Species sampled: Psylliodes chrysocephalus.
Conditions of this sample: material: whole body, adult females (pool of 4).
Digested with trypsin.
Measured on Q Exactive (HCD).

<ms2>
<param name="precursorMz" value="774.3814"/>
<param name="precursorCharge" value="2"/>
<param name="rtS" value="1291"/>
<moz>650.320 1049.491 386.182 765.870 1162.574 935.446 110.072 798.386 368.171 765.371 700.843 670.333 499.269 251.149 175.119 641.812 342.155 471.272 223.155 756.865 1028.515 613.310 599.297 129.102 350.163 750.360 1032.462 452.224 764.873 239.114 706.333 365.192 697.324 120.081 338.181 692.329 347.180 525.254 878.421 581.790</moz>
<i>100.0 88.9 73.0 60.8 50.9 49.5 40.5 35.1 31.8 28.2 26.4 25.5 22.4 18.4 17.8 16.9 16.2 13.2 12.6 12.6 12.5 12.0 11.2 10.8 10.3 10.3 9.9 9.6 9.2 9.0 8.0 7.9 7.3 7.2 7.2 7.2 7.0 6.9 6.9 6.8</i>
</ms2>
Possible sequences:
1. FTHLNHQAFNYR (99%)
PTMs: none
Molecular formula: C71H98N22O18
Matched intensity: 90%
From protein: Tyrosinase copper-binding domain-containing protein (PSYICH_LOCUS2862, A0A9P0CNQ5)
Residues: 475-486
Species: Psylliodes chrysocephalus
Stretches of unproven order: none
Assigned peaks:
- y10++, 650.320
- y8, 1049.491
- b3, 386.182
- precursor-NH3++, 765.870
- y9, 1162.574
- y7, 935.446
- imm(H), 110.072
- y6, 798.386
- b3-H2O, 368.171
- precursor-H2O++, 765.371
- y11++, 700.843
- y5, 670.333
- b4, 499.269
- internal HL, 251.149
- y1, 175.119
- y10-NH3++, 641.812
- a4, 471.272
- internal HL-CO, 223.155
- b5, 613.310
- y4, 599.297
- b6, 750.360
- y8-NH3, 1032.462
- y3, 452.224
- internal TH, 239.114
- internal HLN, 365.192
- imm(F), 120.081
- y2, 338.181
- y11-NH3++, 692.329
- y8++, 525.254
- b7, 878.421
- y9++, 581.790